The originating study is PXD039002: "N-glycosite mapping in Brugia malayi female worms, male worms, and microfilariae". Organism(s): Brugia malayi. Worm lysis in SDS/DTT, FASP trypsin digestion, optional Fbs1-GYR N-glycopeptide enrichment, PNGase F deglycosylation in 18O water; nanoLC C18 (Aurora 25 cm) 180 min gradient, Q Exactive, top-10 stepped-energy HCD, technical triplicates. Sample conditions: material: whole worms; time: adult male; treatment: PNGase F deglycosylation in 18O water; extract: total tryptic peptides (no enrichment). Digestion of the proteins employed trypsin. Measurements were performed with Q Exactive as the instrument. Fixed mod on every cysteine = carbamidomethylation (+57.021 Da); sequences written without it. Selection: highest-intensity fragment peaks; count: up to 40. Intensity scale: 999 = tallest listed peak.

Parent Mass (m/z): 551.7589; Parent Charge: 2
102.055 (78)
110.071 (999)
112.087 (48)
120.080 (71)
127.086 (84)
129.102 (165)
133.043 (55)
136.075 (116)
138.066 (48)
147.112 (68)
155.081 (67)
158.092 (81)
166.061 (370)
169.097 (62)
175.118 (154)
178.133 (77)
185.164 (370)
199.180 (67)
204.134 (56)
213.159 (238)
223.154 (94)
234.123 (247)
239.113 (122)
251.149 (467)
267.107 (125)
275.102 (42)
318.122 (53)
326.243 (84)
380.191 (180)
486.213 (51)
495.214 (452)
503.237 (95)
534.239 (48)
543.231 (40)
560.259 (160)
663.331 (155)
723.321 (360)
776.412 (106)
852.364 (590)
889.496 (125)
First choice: IHEYGPACR - 99%
Mods: only the fixed ones; Formula: C47H71N15O14S; Cleavages seen: 6 of 8; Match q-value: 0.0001; Observed mass: 1101.503 Da; Residues whose order the peaks leave open: P6-C8
Annotation: 110.071 H immonium, 852.364 y7, 251.149 b2, 495.214 y8^2+, 723.321 y6, 380.191 b3, 560.259 y5, 175.118 y1, 267.107 int. HE, 239.113 int. HE-CO, 136.075 Y immonium, 503.237 y4, 223.154 a2, 127.086 int. GP-CO, 158.092 y1-NH3, 102.055 E immonium, 155.081 int. GP, 169.097 int. PA, 133.043 C(cam) immonium, 318.122 y2-NH3, 486.213 y4-NH3, 112.087 R-NH3 immonium, 543.231 y5-NH3